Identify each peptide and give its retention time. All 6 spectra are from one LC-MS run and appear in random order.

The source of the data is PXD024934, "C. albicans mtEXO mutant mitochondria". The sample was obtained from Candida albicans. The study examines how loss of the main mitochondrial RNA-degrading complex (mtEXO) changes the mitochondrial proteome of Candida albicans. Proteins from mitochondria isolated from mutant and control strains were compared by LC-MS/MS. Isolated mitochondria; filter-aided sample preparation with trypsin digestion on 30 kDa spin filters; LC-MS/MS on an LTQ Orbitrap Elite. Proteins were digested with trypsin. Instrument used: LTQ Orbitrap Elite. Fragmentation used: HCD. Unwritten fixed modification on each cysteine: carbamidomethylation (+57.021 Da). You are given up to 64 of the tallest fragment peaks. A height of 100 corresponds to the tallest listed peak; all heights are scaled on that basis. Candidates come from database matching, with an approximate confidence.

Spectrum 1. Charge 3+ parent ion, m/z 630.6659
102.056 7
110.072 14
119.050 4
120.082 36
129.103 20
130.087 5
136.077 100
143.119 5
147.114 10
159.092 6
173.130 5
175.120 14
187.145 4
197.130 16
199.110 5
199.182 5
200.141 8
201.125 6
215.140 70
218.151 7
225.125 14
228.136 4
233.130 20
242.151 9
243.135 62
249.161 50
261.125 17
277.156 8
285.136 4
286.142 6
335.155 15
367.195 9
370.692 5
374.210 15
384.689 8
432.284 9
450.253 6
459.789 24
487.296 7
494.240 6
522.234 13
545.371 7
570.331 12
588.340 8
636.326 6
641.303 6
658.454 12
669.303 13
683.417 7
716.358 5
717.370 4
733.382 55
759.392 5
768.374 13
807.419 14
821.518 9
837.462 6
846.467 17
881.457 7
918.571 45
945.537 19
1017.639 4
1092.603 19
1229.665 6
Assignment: IYPEGTHFVIPWFQR, probability 99%
Identified fragments:
  136.08 Imm-Y
  733.38 y5
  249.16 a2
  120.08 Imm-F
  233.13 YP-CO internal
  945.54 y7
  1092.60 y8
  846.47 y6
  261.13 YP internal
  374.21 b3
  110.07 Imm-H
  807.42 y13^2+
  175.12 y1
  522.23 PEGTH internal
  669.30 PEGTHF internal
  367.20 y5^2+
  277.16 b2
  102.06 Imm-E
  636.33 y4
  159.09 Imm-W
  1229.67 y9
  450.25 y3
  716.36 y5-NH3
  285.14 HF internal
Recorded at 133.4 min

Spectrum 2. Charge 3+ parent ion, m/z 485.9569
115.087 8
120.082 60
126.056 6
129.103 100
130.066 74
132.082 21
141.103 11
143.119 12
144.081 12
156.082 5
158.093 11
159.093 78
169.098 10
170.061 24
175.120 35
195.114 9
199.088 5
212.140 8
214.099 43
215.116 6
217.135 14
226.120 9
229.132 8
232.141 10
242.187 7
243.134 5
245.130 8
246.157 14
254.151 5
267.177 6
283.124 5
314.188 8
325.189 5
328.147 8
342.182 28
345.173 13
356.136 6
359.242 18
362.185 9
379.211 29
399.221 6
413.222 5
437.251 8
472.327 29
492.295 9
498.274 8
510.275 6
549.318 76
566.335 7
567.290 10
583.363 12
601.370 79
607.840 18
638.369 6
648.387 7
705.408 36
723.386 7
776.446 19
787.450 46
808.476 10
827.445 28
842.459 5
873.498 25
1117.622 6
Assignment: LKPPFPAGVGLFGR, probability 99%
Identified fragments:
  549.32 y5
  120.08 Imm-F
  705.41 y7
  175.12 y1
  379.21 y3
  342.18 PPF internal
  873.50 y9
  776.45 y8
  607.84 y12^2+
  583.36 b5
  158.09 y1-NH3
  808.48 b8
  232.14 y2
  362.19 y3-NH3
  492.30 y4
  226.12 PAG internal
  437.25 y9^2+
  648.39 y6
  242.19 b2
  566.34 b5-NH3
  1117.62 y11
  510.28 PPFPA internal
  215.12 y2-NH3
  325.19 PAGV internal
  413.22 PFPA internal
Recorded at 109.0 min

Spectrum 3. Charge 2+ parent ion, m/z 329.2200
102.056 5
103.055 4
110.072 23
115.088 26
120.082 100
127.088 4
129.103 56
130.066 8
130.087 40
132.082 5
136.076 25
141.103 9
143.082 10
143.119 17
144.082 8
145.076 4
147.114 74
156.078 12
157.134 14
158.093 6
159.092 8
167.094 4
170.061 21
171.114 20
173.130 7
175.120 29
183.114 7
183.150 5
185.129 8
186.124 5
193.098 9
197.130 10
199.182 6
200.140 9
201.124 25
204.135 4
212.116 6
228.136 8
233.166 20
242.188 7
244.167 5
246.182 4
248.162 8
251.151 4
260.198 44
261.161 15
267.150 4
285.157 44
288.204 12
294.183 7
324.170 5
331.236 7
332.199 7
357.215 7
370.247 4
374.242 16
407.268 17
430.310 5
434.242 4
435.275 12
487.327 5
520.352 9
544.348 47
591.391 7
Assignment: LGGGLIK, probability 98%
Identified fragments:
  147.11 y1
  129.10 y1-H2O
  544.35 y6
  260.20 y2
  285.16 b4
  130.09 y1-NH3
  171.11 b2
  143.12 a2
  200.14 a3
  228.14 b3
  242.19 y2-H2O
  487.33 y5
  244.17 y5^2+
  267.15 b4-H2O
Recorded at 52.1 min

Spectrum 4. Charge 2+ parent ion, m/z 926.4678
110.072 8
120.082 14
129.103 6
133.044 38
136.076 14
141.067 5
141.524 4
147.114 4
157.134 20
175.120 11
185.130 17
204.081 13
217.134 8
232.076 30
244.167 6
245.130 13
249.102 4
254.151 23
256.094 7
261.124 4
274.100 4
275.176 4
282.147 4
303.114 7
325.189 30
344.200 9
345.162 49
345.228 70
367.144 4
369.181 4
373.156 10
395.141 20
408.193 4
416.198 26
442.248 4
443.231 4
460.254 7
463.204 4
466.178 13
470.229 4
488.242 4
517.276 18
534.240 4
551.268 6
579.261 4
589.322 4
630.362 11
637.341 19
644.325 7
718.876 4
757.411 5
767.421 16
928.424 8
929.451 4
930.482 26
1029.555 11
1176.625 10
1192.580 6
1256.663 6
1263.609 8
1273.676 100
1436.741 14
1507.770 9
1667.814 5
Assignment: AICAYPFVYHIGN[Deamidated]GIR, probability 99%
Identified fragments:
  1273.68 y11
  345.23 y3
  345.16 b3
  133.04 Imm-C(cam)
  232.08 CA internal
  930.48 y8
  416.20 b4
  157.13 a2
  395.14 CAY internal
  637.34 y11^2+
  517.28 y5
  185.13 b2
  767.42 y7
  120.08 Imm-F
  1436.74 y12
  136.08 Imm-Y
  204.08 CA-CO internal
  245.13 PF internal
  175.12 y1
  1029.56 y9
  630.36 y6
  1176.63 y10
  1507.77 y13
  344.20 PFV internal
  217.13 PF-CO internal
  110.07 Imm-H
  460.25 y4
  644.33 PFVYH internal
  1256.66 y11-NH3
  551.27 a5
  757.41 PFVYHI internal
  1667.81 y14
  443.23 y4-NH3
  718.88 y12^2+
  408.19 YPF internal
  579.26 b5
  261.12 YP internal
Recorded at 110.0 min

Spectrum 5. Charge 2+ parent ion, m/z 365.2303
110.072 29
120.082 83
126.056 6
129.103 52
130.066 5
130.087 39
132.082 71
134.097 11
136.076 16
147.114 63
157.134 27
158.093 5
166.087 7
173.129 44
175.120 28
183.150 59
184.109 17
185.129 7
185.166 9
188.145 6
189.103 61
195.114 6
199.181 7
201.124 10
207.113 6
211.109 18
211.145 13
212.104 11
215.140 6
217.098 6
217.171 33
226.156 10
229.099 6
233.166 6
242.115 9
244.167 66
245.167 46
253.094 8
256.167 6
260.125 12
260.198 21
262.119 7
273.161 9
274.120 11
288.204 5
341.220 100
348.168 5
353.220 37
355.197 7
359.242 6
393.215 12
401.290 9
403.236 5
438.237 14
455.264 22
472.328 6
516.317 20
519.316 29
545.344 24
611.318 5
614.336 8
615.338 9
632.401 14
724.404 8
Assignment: PITGTLK, probability 90%
Identified fragments:
  147.11 y1
  183.15 a2
  129.10 y1-H2O
  130.09 y1-NH3
  519.32 y5
  260.20 y2
  632.40 y6
  211.15 b2
  201.12 y4-NH3^2+
Recorded at 64.3 min

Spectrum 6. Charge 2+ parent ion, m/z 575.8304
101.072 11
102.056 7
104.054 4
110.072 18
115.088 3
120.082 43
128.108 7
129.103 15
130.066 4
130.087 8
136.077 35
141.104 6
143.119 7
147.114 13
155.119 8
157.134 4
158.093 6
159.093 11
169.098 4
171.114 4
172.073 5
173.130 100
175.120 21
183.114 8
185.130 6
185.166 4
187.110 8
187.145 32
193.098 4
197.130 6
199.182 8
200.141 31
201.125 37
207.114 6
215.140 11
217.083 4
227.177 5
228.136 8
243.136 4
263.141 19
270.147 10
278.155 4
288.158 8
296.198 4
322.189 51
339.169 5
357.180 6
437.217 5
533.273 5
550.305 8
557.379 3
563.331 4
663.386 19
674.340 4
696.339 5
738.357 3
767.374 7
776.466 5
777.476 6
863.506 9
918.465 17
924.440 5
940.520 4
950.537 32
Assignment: SISSIIIDFR, probability 99%
Identified fragments:
  173.13 a2
  322.19 y2
  120.08 Imm-F
  201.13 b2
  950.54 y8
  175.12 y1
  663.39 y5
  270.15 b3-H2O
  863.51 y7
  288.16 b3
  183.11 b2-H2O
  550.31 y4
  199.18 II-CO internal
  357.18 b4-H2O
  158.09 y1-NH3
  437.22 y3
  227.18 II internal
  533.27 y4-NH3
  776.47 y6
Recorded at 122.9 min